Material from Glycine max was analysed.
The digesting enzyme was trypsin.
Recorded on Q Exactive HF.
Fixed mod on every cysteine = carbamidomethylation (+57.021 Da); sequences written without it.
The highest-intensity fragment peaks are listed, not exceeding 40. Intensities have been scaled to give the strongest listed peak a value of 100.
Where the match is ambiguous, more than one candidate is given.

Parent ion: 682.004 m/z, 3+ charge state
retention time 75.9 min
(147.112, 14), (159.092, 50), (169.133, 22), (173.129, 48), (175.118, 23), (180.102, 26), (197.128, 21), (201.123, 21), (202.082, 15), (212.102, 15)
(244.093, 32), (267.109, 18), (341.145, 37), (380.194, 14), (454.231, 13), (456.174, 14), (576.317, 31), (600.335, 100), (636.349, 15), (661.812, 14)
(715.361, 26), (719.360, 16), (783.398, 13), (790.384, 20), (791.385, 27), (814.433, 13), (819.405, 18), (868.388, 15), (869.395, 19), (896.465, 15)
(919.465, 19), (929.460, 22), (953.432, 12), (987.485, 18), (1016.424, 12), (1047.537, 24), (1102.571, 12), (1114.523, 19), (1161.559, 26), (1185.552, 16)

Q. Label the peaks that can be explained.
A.
  147.11 y1
  600.34 y5
  715.36 y6
  814.43 y7
  929.46 y8
  244.09 b3
  341.15 b4
  819.41 b8
  987.49 b10
  380.19 internal LHE
  454.23 internal PNEI
  456.17 internal DPNE
  576.32 internal PVLHE

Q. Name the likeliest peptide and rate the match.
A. AGDPVLHEPAQDVDPNEIK
Match confidence: 0.99

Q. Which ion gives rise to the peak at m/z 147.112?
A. Peak m/z 147.112 -> y1: the last residue (K), charge 1+.

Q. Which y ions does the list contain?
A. y1, y5, y6, y7 and y8.

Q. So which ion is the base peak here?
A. m/z 600.335 is assigned as y5, that is, the last 5 residues (PNEIK), charge 1+.

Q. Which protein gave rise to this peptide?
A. Peptide deformylase (LOC100784292, I1KVC5), residues 69 to 87.